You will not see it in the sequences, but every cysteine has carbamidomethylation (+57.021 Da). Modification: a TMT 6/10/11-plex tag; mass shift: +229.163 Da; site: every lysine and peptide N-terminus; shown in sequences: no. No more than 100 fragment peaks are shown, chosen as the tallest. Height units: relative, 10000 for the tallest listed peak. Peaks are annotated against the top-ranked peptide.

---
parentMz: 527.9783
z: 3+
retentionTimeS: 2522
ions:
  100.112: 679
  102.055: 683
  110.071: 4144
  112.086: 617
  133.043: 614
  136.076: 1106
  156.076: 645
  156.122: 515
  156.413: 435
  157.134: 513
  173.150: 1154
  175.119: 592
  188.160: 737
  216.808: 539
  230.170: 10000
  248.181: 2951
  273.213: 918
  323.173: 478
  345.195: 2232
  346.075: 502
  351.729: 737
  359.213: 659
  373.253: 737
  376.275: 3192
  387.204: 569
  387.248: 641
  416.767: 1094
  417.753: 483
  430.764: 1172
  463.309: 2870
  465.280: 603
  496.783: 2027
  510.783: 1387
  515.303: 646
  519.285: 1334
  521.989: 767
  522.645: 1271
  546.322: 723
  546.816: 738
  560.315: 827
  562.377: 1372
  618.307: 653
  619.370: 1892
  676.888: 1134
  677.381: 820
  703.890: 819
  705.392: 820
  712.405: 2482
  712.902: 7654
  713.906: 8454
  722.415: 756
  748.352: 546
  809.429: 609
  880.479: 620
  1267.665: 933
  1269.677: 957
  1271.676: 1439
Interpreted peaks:
- 376.275: y1 +K
- 463.309: y2 +S
- 562.377: y3 +V
- 722.415: y4 +C
- 809.429: y5 +S
- 880.479: y6 +A
- 619.370: y7++ +K
- 345.195: b1 +D
- 351.729: b2++ +K
- 387.248: b3++ +A
- 430.764: b4++ +S
- 510.783: b5++ +C
- 560.315: b6++ +V
- 705.392: y4-NH3
- 133.043: immonium C(cam)
- 230.170: cleaved tag
Proposed peptide: DKASCVSK
P(correct): 0.99
Modifications: only the fixed ones
Monoisotopic mass: 1580.9165 Da
Backbone bonds with an ion: 7 of 7
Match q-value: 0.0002
Observed mass: 1580.913 Da

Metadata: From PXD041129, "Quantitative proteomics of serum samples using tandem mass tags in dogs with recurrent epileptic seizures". Organism: Canis lupus. The sample: material: serum. Cleavage enzyme: trypsin. Mass spectrometer: Q Exactive.